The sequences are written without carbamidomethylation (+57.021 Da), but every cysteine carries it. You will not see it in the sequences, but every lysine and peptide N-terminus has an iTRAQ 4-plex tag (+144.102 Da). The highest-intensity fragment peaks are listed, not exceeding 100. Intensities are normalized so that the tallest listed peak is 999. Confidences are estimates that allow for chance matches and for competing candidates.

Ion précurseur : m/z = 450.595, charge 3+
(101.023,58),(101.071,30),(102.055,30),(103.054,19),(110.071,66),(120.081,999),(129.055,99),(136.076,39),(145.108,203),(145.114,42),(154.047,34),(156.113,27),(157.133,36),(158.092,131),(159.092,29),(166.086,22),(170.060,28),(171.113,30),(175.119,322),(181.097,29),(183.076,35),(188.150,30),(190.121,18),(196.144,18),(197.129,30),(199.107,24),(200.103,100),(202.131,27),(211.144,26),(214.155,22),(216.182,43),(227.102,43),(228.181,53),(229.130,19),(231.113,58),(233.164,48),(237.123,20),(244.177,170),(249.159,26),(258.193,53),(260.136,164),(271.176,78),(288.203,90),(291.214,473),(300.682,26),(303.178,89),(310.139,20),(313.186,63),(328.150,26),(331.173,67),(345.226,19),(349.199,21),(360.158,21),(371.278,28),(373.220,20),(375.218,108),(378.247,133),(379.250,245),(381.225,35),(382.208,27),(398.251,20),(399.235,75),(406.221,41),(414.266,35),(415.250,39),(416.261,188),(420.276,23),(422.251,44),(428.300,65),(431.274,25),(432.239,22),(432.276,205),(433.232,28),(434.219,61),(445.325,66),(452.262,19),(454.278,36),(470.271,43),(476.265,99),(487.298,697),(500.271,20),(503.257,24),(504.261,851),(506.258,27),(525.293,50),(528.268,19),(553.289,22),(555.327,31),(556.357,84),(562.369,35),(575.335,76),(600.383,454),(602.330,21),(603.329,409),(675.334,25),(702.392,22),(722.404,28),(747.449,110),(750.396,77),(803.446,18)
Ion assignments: 120.081 -> immonium F, 504.261 -> b3, 487.298 -> y4, 600.383 -> y5, 603.329 -> b4, 175.119 -> y1, 145.108 -> intact tag, 416.261 -> y3, 244.177 -> b1, 158.092 -> y1-NH3, 747.449 -> y6, 375.218 -> b2, 200.103 -> int(AQ), 476.265 -> a3, 288.203 -> y2, 271.176 -> y2-NH3, 750.396 -> b5, 575.335 -> a4, 399.235 -> y3-NH3, 313.186 -> int(LAQ), 470.271 -> y4-NH3, 216.182 -> a1, 415.250 -> y7-NH3 2+, 102.055 -> immonium E, 101.071 -> immonium Q, 722.404 -> a5, 360.158 -> int(MEV), 398.251 -> y3-H2O
Best match: VMEVFLAQLR
Est. probability: 0.99
Molecular formula: C59[13C]3H104N15[15N]O15S
Calculated mass: 1348.7659 Da
Matched intensity: 61%
Backbone bonds with an ion: 9 of 9
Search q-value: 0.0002
Taxon: Mus musculus

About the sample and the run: The origin of the sample is Mus musculus. Experimental condition: material: sperm; itraq mix: Cmtm4 knockout and wild type. Digestion: trypsin. Instrument for these spectra: Q Exactive.